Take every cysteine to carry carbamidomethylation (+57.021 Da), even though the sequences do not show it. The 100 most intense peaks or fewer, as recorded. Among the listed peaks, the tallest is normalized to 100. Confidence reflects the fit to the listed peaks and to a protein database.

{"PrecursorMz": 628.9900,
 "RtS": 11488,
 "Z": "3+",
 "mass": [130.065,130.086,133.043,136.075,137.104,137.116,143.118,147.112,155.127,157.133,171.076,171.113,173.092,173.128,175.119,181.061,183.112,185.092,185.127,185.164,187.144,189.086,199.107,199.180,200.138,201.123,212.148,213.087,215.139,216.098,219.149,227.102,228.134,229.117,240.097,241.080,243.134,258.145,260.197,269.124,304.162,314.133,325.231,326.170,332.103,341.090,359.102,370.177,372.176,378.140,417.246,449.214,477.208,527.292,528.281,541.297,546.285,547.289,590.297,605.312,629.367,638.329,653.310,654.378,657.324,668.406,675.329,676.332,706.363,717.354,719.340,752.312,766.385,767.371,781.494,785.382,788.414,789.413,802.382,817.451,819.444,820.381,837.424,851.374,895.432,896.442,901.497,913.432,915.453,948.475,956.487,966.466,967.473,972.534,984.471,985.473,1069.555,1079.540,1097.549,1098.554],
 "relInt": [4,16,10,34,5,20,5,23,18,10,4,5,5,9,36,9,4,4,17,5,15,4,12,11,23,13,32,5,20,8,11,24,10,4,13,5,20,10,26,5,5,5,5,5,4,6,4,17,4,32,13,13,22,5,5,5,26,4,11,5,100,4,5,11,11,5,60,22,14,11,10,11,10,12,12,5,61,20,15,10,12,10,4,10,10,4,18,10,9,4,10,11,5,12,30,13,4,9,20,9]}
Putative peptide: EQLRQEQ[+0.9840]ALLEEIER
Chance of being right: 0.85
Alternative assignments: EQLRQ[+0.9840]EQALLEEIER (confidence 0.15)
The fragments leave the site open.
Modifications: deamidation on Q7; Elemental formula: C79H133N23O30; Calculated mass: 1883.9589 Da; Precursor error: -5.7 ppm; Cleavages seen: 9 of 14; Protein: Plectin (PLEC, Q15149); Measured neutral mass: 1883.948 Da; Residues the ladder does not order: E1-R4, Q5-Q7
Labelled peaks for the first candidate:
y1 175.119
y2 304.162
y3 417.246
y4 546.285
y5 675.329
y6 788.414
y7 901.497
y8 972.534
b4 527.292
b7 913.432
b8 984.471
b9 1097.549
y4-H2O 528.281
y5-H2O 657.324
b2-H2O 240.097
b2-NH3 241.080
b5-NH3 638.329
b6-H2O 766.385
b6-NH3 767.371
b7-H2O 895.432
b8-H2O 966.466
b9-H2O 1079.540
a9 1069.555
internal LEE 372.176
y4 isotope 547.289
y5 isotope 676.332
y6 isotope 789.413
b7-H2O isotope 896.442
b8-H2O isotope 967.473
b8 isotope 985.473
b9 isotope 1098.554

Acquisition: The sample analysed here came from Homo sapiens. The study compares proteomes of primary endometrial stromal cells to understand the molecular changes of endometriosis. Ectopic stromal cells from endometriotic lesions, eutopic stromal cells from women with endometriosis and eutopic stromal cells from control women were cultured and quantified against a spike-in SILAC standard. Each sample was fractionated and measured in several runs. Conditions of this sample: material: ectopic endometriotic stromal cells; method: SILAC spike-in standard, Q Exactive LC-MS/MS. Protease: trypsin. Tandem mass spectra were obtained by HCD.